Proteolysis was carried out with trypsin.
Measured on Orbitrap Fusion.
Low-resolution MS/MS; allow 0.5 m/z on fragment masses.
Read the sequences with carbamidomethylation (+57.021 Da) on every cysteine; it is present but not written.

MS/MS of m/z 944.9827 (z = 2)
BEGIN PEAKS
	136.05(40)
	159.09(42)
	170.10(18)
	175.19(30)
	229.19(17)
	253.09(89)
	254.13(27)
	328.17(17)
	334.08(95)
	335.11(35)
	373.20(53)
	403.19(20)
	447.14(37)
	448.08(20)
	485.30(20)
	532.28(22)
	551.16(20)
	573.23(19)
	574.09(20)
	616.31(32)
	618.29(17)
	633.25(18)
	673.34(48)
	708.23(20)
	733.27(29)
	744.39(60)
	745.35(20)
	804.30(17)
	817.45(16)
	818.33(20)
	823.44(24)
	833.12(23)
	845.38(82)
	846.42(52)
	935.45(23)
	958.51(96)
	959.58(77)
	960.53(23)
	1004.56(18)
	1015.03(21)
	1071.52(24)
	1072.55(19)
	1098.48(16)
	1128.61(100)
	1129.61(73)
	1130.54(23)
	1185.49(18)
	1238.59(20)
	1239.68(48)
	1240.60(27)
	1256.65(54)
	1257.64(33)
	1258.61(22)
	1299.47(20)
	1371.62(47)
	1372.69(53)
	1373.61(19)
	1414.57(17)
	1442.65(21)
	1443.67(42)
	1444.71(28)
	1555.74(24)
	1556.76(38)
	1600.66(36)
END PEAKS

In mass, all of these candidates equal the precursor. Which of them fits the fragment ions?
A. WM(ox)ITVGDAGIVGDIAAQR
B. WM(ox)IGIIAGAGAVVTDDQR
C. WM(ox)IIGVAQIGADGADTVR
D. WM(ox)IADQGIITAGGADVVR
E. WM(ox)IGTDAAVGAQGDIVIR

Option D.

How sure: very strong
Labelled peaks: 1128.61 y12; 958.51 y10; 334.08 b2; 845.38 y9; 1129.61 y12 isotope; 744.39 y8; 1256.65 y13; 373.20 y3; 846.42 y9 isotope; 1239.68 y13-NH3; 673.34 y7; 1371.62 y14; 447.14 b3; 1257.64 y13 isotope; 616.31 y6; 175.19 y1; 733.27 a6; 1240.60 y13-NH3 isotope; 1555.74 y16; 1071.52 y11; 1442.65 y15; 818.33 b7; 745.35 y8 isotope; 1238.59 y13-H2O; 1072.55 y11 isotope; 633.25 b5